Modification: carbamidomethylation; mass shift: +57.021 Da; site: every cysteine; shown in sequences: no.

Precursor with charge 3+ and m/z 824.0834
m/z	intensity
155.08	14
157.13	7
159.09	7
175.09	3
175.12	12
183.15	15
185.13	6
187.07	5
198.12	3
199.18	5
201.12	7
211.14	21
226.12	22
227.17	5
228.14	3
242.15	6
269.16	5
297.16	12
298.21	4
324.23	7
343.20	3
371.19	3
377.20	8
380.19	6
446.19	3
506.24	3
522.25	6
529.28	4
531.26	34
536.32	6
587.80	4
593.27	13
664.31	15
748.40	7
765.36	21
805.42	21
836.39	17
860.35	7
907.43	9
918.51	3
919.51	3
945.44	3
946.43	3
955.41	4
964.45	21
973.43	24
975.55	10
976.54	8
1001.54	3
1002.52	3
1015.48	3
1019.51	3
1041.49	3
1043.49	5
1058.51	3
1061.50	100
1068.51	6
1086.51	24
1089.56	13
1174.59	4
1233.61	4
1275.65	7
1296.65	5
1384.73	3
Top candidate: LLAACEEEGLPLLPGAATASEAMR
Estimated confidence: firm
PTMs: only the fixed ones | Theoretical neutral mass: 2469.2243 Da | Precursor error: +1.6 ppm | Intensity explained: 73% | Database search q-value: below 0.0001 | Source protein: 2-dehydro-3-deoxy-phosphogluconate aldolase (eda-1, Q5LP21) | Measured neutral mass: 2469.228 Da | Stretches of unproven order: A4-C5, E6-G9, P11-L12, A22-M23
Annotation: 155.08: internal-PG | 175.12: y1 | 183.15: internal-LP-CO | 187.07: internal-EG | 199.18: a2 | 211.14: internal-LP | 226.12: internal-PGA | 227.17: b2 | 297.16: internal-PGAA | 298.21: b3 | 324.23: internal-LPL | 377.20: y3 | 506.24: y4 | 522.25: y11-H2O 2+ | 529.28: b5 | 531.26: y11 2+ | 587.80: y12 2+ | 593.27: y5 | 664.31: y6 | 765.36: y7 | 836.39: y8 | 907.43: y9 | 945.44: a9 | 946.43: y10-H2O | 955.41: b9-H2O | 964.45: y10 | 973.43: b9 | 1043.49: y11-H2O | 1061.50: y11 | 1068.51: b10-H2O | 1086.51: b10 | 1174.59: y12 | 1296.65: b12 | 1384.73: y14
Probable co-eluting peptide: ALGEWNGLGPDFTIR, 2+, precursor 823.42. Ions: 185.13: b2 | 242.15: b3 | 371.19: b4 | 536.32: y4 | 748.40: y6 | 805.42: y7 | 918.51: y8 | 1089.56: y10 | 1275.65: y11

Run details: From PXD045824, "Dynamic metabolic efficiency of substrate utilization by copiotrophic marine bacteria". Organisms in this study: Alteromonas macleodii and Ruegeria pomeroyi DSS-3. Recorded for this sample: strain: DSS-3; material: cells; medium: glucose + acetate. The peptides come from proteins digested with trypsin. These spectra were measured on Orbitrap Fusion.